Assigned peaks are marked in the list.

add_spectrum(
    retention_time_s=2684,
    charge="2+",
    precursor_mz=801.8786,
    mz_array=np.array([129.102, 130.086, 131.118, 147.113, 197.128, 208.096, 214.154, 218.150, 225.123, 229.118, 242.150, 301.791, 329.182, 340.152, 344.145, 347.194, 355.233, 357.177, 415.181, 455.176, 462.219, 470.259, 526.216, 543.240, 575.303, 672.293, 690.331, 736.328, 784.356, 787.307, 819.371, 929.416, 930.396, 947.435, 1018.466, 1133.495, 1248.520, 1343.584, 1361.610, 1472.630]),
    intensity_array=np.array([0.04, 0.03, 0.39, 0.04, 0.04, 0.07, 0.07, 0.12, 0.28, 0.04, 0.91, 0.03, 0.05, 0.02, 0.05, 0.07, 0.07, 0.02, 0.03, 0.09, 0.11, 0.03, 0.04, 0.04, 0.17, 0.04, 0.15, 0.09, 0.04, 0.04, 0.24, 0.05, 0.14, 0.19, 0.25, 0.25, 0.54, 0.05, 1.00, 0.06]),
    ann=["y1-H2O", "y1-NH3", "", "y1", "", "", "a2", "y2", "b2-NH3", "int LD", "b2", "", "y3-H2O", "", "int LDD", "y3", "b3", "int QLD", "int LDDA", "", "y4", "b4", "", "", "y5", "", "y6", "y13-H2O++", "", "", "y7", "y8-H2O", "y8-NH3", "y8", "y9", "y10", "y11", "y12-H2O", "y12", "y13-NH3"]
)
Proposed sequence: LQLDDAQEDLDEAK
Estimated confidence: very high, 99%
Mods: none
Theoretical neutral mass: 1601.7421 Da
Error: +0.4 ppm
Intensity explained: 86%
Backbone bonds with an ion: 12 of 13
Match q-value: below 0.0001
Source protein: PWP1 protein (SMACR_04289, A0A8S9A4A9)
Location: 38-51
Residues whose order the peaks leave open: L1-Q2

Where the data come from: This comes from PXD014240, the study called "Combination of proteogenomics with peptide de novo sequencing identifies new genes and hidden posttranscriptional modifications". Organism(s): Sordaria macrospora. The protein sample was treated with trypsin for digestion.